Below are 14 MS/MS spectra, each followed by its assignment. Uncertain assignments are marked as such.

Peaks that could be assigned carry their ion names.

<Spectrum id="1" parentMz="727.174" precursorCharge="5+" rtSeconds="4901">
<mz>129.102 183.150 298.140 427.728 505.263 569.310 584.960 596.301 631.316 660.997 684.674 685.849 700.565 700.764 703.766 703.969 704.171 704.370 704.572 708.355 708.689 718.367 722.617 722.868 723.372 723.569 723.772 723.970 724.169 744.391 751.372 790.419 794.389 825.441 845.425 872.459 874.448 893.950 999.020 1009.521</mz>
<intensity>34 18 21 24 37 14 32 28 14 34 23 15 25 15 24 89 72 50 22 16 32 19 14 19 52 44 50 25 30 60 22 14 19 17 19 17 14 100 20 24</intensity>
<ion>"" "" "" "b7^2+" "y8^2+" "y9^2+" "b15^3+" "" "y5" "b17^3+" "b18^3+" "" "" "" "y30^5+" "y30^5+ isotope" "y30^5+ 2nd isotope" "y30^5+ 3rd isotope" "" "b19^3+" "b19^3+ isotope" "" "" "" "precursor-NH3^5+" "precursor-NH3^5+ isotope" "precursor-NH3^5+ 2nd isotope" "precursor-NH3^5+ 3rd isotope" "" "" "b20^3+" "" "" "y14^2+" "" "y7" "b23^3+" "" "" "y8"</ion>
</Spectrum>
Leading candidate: DTRLRPDQRALEEGDVEAAEQLKHQLEQAQR with an M+2 precursor, 85%; else anything else, 15%
Modifications: none
Chemical formula: C150H249N51O54
Intensity explained: 60%

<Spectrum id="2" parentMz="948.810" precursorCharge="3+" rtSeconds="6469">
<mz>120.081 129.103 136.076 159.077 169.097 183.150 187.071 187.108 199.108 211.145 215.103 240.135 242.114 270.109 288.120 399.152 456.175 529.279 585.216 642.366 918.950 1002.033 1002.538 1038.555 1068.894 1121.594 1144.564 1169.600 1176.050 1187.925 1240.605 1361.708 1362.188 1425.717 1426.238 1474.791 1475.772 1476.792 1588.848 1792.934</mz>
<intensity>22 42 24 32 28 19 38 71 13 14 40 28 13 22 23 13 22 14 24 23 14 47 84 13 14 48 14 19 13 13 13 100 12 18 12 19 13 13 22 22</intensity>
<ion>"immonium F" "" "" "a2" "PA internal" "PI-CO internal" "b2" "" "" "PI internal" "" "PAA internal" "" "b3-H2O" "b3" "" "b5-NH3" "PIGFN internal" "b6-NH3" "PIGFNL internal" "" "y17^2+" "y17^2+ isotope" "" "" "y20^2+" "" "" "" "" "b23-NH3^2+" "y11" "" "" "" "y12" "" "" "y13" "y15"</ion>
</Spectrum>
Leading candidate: DATNAEPAAPIGFNLPEEFQERVKIS with an M+1 precursor, 55%; else DATN[Deamidated]AEPAAPIGFNLPEEFQERVKIS, 35%
Deamidation and a 13C precursor both add about 1 Da.

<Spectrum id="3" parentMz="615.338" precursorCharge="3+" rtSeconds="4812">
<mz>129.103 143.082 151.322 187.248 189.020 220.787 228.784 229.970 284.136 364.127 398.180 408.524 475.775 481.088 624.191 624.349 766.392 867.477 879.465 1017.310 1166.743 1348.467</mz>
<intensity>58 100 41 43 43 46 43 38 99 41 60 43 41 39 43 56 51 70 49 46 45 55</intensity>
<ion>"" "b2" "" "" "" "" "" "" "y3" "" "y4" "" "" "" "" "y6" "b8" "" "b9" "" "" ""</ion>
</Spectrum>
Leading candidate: AATAGHEKIVEILLNHGA, 90%
Modifications: none
Chemical formula: C81H134N24O25
Intensity explained: 36%

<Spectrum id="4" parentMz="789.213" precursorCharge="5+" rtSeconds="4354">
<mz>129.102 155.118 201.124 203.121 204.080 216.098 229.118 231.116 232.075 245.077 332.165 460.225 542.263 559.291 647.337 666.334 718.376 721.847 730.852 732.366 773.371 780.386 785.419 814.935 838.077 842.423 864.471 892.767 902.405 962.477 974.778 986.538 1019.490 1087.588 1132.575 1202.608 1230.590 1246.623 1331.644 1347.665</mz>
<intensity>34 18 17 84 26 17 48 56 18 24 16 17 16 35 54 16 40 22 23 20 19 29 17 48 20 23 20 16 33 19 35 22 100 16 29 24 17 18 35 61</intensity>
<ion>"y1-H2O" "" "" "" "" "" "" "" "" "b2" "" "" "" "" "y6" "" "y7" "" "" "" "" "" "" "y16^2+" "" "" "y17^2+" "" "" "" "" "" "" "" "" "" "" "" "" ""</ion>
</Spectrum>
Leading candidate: DEVQPKNSVEVTKEVQLSNSVGAAKEVQQVAPTNTSK with an M+3 precursor, 35%; else DEVQPKN[Deamidated]SVEVTKEVQLSNSVGAAKEVQQVAPTNTSK with an M+2 precursor, 20%; else anything else, 45%
Deamidation and a 13C precursor both add about 1 Da.

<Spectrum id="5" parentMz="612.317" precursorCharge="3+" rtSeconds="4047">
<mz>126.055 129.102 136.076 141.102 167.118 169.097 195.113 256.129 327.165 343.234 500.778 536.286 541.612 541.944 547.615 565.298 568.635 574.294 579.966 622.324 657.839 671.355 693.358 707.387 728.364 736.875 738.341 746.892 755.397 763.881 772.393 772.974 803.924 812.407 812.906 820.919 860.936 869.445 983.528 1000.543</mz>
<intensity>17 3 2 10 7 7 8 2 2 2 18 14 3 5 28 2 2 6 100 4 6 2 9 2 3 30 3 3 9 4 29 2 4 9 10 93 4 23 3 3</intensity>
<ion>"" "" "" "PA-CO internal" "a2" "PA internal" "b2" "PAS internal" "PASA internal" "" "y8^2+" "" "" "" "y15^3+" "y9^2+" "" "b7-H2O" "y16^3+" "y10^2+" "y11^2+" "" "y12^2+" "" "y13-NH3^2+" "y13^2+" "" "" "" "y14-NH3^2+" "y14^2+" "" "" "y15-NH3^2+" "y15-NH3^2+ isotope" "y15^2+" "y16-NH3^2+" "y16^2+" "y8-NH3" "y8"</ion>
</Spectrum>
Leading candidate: PPPASAANEPNAKRQRM, 99%
Modifications: none
Chemical formula: C76H127N27O24S
Intensity explained: 85%

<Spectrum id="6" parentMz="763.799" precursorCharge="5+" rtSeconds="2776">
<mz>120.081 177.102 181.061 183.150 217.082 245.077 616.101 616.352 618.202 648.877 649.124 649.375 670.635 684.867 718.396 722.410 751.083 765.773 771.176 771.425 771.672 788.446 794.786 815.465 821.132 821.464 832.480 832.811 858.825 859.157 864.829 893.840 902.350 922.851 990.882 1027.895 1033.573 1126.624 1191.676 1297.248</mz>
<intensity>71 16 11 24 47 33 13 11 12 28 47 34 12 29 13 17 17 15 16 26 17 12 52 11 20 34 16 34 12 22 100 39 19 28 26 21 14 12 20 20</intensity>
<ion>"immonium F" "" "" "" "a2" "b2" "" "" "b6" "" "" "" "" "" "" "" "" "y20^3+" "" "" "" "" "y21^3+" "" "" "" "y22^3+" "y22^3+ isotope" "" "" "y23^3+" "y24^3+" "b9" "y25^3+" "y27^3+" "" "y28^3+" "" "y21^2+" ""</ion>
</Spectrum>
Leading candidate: DEN[Deamidated]GNSVQGFSSPLSGSSQHKKPRRKKSSKNETVI, 55%; else DENGNSVQGFSSPLSGSSQHKKPRRKKSSKNETVI with an M+1 precursor, 15%; else DENGN[Deamidated]SVQGFSSPLSGSSQHKKPRRKKSSKNETVI, 10%; else anything else, 20%

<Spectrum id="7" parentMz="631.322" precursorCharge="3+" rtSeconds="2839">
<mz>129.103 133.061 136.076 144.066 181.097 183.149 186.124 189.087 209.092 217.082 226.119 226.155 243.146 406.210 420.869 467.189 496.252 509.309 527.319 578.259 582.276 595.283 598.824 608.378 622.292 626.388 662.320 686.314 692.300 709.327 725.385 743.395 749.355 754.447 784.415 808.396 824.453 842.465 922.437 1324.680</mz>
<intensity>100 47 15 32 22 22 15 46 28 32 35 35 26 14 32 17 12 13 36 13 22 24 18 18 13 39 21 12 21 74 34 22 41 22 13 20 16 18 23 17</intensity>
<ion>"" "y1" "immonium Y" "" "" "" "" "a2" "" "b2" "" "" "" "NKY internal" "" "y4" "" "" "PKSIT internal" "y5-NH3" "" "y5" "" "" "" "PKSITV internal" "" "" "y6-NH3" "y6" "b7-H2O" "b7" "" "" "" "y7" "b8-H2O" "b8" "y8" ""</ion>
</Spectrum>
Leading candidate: DTPKSITVQNVNKYGNN, 99%
Modifications: none
Chemical formula: C80H130N24O29
Intensity explained: 47%

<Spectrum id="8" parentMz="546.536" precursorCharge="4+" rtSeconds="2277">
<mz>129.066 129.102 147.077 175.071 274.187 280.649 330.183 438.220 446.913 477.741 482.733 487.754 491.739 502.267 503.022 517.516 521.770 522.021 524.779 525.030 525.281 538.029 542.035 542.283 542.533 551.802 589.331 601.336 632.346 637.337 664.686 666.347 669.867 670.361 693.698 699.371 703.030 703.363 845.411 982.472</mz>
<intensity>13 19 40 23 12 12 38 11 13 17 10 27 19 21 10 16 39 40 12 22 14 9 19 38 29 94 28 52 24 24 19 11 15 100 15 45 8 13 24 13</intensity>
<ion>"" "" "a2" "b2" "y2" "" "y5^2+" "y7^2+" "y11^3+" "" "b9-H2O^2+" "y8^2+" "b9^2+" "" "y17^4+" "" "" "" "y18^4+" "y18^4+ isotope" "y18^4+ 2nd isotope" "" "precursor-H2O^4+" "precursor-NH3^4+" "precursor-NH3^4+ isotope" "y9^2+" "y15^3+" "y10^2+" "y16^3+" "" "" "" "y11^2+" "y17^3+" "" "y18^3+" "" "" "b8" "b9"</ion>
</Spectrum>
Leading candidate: SSNEARVTHVKVSENRDRV, 99%
Modifications: none
Chemical formula: C88H151N33O32
Intensity explained: 73%

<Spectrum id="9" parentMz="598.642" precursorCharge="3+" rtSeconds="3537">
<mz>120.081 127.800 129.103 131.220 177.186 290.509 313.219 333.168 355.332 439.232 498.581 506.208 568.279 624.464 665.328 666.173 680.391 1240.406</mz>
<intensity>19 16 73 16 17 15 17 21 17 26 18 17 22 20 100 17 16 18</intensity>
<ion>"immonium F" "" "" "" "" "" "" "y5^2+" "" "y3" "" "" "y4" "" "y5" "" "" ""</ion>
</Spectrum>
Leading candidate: KFQVQEQQLPETRY, 60%; else anything else, 40%

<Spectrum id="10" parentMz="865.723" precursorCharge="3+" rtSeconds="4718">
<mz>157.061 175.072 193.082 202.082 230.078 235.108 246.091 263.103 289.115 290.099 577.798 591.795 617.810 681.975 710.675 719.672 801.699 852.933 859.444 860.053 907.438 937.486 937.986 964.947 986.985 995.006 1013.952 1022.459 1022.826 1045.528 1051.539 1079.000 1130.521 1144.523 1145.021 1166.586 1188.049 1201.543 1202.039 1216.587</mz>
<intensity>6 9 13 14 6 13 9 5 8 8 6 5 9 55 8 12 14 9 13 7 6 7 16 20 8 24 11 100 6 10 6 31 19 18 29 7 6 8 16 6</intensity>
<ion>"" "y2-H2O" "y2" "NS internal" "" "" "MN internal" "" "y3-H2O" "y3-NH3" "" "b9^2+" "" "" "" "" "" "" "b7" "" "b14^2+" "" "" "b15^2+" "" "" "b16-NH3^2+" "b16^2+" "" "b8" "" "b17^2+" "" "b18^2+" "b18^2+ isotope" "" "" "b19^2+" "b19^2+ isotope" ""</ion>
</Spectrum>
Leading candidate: DVVRNFQWHMERSQDDIMNSS with an M+1 precursor, 90%
Modifications: none
Chemical formula: C108H164N34O37S2
Intensity explained: 56%

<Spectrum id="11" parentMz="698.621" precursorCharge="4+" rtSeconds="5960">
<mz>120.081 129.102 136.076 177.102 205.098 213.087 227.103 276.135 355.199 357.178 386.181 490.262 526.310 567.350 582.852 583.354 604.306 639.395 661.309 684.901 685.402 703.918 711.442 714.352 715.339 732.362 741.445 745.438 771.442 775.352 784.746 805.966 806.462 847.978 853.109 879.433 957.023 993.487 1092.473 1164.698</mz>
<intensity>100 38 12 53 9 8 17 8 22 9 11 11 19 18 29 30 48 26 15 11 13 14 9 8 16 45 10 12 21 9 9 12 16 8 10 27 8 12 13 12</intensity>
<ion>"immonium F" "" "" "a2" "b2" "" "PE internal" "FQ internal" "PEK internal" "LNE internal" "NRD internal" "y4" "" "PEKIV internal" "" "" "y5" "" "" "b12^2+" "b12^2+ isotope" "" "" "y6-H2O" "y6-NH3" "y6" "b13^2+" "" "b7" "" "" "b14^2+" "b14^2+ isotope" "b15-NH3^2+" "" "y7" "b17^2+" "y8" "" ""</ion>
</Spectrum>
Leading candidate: GFPEKIVKLNELLETSNFQNRDLS, 90%
Modifications: none
Chemical formula: C124H199N33O40
Intensity explained: 66%

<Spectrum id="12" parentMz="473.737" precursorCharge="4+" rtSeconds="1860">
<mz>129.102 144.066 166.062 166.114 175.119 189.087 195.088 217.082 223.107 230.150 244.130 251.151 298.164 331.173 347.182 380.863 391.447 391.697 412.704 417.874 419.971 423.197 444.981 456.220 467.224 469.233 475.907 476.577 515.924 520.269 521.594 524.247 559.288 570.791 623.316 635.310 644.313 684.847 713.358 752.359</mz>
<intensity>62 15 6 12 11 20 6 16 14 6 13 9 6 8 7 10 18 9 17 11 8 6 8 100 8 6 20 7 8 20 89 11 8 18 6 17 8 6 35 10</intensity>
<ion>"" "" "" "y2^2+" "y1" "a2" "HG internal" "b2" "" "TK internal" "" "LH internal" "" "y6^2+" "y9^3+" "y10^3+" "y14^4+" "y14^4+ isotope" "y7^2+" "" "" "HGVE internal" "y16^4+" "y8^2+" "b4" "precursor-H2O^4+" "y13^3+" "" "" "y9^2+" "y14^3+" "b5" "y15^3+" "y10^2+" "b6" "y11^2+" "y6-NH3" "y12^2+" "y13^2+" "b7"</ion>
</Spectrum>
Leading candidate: DTLHGVETKSYGSGERR, 99%
Modifications: none
Chemical formula: C78H126N26O29
Intensity explained: 78%

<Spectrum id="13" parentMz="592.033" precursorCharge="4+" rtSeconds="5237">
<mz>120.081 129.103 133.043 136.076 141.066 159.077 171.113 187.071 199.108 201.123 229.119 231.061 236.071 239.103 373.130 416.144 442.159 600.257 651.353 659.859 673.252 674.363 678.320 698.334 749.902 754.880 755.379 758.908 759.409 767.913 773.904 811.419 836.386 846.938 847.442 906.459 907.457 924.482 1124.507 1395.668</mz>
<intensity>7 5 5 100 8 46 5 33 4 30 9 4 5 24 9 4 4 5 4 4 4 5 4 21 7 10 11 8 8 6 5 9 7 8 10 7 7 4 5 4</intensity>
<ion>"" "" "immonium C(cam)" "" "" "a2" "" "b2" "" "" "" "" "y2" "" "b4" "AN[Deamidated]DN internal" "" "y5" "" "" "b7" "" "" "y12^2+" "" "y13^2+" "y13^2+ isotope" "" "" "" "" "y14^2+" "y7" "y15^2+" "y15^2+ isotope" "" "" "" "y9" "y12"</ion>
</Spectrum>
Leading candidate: DAAN[Deamidated]DNAALLSALC[Carbamidomethyl]KHVVQHC[Carbamidomethyl]G, 50%; else DAANDN[Deamidated]AALLSALC[Carbamidomethyl]KHVVQHC[Carbamidomethyl]G, 35%; else DAANDNAALLSALC[Carbamidomethyl]KHVVQHC[Carbamidomethyl]G with an M+1 precursor, 5%
Deamidation and a 13C precursor both add about 1 Da.

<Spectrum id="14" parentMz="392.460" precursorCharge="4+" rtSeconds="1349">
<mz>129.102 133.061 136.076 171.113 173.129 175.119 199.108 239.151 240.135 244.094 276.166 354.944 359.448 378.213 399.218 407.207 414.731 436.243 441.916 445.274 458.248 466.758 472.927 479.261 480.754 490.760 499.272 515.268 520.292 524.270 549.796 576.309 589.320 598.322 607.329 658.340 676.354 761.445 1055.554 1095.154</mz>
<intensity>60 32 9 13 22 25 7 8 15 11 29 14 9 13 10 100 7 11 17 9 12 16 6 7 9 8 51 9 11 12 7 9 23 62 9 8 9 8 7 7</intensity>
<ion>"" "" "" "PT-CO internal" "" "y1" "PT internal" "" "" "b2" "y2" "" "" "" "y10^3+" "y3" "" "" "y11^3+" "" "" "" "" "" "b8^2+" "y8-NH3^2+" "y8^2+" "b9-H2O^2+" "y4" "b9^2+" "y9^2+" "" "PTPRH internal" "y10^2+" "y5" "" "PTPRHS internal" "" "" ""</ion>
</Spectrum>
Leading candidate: DQKPTPRHSIMTR, 99%
Modifications: none
Chemical formula: C65H111N23O20S
Intensity explained: 59%

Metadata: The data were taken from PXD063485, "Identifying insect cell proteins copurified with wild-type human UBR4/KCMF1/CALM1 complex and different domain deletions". Sample: Trichoplusia ni. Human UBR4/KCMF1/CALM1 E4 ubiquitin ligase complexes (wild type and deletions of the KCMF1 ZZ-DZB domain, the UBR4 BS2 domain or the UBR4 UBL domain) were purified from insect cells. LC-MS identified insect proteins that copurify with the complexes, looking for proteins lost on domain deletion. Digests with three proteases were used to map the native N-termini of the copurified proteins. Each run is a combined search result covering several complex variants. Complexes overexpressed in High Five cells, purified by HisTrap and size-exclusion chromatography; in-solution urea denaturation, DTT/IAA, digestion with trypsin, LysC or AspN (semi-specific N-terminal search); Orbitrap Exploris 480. Experimental condition: strain: High Five cells; material: purified recombinant human UBR4/KCMF1/CALM1 complex with copurified insect proteins; extract: HisTrap affinity and size-exclusion purification. The peptides come from proteins digested with Asp-N. Instrument: Orbitrap Exploris 480 (fragmentation by HCD).